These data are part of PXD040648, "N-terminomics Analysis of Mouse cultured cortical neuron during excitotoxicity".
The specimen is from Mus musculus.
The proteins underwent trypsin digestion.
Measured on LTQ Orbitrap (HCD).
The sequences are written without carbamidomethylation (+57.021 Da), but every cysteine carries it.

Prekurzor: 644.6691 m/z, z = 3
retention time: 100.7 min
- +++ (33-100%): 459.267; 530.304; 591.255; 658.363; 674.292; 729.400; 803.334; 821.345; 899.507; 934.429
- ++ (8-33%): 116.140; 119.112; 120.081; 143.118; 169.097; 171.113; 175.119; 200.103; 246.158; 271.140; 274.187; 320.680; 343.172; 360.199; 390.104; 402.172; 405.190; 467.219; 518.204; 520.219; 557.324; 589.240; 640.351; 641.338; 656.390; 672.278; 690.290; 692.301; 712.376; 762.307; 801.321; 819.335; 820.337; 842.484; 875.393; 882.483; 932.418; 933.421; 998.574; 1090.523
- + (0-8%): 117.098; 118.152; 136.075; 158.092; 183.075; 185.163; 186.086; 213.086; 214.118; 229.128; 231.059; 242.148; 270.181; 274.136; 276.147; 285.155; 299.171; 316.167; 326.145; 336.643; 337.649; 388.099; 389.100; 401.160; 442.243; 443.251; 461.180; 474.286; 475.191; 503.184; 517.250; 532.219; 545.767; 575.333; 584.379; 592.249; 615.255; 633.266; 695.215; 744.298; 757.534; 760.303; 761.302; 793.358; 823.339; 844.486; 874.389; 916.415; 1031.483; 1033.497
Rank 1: [Dimethyl:2H(4)]-NEEDATELVGLAQAVNAR (good)
Modifications: a deuterated dimethyl label on the N-terminus | Chemical formula: C80H130[2H]4N24O31 | Calculated monoisotopic mass: 1930.9898 Da | Precursor mass error: -2.2 ppm | Protein: Ubiquitin-like modifier-activating enzyme 1 (Uba1, Q02053) | Position in protein: 351-368 | Measured neutral mass: 1930.985 Da
Peak identities: y(1) +R = 175.12 | y(2) +A = 246.16 | y(3) +N = 360.20 | y(4) +V = 459.27 | y(5) +A = 530.30 | y(6) +Q = 658.36 | y(7) +A = 729.40 | y(8) +L = 842.48 | y(9) +G = 899.51 | y(10) +V = 998.57 | b(2) +[Dimethyl:2H(4)]-NE = 276.15 | b(3) +E = 405.19 | b(4) +D = 520.22 | b(5) +A = 591.26 | b(6) +T = 692.30 | b(7) +E = 821.35 | b(8) +L = 934.43 | b(9) +V = 1033.50 | b(10) +G = 1090.52 | y(1)-17 = 158.09 | y(2)-17 = 229.13 | y(3)-17 = 343.17 | y(4)-17 = 442.24 | y(6)-17 = 641.34 | y(7)-17 = 712.38 | y(9)-17 = 882.48 | b(6)-18 = 674.29 | b(7)-18 = 803.33 | b(8)-18 = 916.42 | a(1) = 119.11 | int. GL-28 = 143.12 | int. GL = 171.11 | int. NA = 186.09 | int. AQ = 200.10 | int. VN = 214.12 | int. GLA = 242.15 | int. LVG = 270.18 | int. AQA = 271.14 | int. AVN = 285.16 | int. QAV = 299.17 | int. TELV = 443.25